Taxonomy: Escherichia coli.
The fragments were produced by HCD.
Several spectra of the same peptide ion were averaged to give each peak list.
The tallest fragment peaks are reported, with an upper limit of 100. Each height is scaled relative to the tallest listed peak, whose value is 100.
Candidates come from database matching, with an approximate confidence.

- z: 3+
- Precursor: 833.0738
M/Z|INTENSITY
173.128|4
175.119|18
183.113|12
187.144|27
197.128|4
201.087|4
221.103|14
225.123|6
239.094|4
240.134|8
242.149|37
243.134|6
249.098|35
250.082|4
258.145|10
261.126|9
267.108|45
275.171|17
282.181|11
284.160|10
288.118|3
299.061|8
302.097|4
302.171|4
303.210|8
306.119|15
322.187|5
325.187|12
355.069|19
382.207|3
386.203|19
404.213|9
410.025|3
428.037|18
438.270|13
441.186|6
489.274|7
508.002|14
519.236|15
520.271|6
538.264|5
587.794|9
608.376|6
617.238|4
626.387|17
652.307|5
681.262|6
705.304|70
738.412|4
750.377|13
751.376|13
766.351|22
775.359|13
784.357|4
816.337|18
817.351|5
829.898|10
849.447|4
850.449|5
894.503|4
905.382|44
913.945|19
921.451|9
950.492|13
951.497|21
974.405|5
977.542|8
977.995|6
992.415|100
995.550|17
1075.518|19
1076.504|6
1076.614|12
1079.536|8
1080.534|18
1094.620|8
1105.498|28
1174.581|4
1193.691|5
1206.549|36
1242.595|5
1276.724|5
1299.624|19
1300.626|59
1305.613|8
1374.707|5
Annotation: {"AE internal": 201.087, "b2-NH3": 225.123, "b2": 242.149, "y2-NH3": 258.145, "y2": 275.171, "TIS-H2O internal": 284.160, "SAE internal": 288.118, "GED internal": 302.097, "TIS internal": 302.171, "b3-H2O": 325.187, "y3-H2O": 386.203, "y3": 404.213, "b4-H2O": 438.270, "y4": 519.236, "b6-H2O": 608.376, "b6": 626.387, "y6": 705.304, "y7-H2O": 816.337, "y7-H2O M+1": 817.351, "b9-H3PO4": 894.503, "y8": 905.382, "y9-H2O": 974.405, "y9": 992.415, "b10-H3PO4": 995.550, "b10-H2O": 1075.518, "b10-NH3": 1076.504, "y21-H3PO4 2+": 1079.536, "b11-H3PO4": 1094.620, "y10": 1105.498, "b11-H2O": 1174.581, "b12-H3PO4": 1193.691, "y11": 1206.549, "y12": 1305.613, "b13-H2O": 1374.707}
Plausible peptides:
1. LQTLGLT(ph)QGTVVTISAEGEDEQK (70%)
2. LQT(ph)LGLTQGTVVTISAEGEDEQK (25%)
Protein's organism: Escherichia coli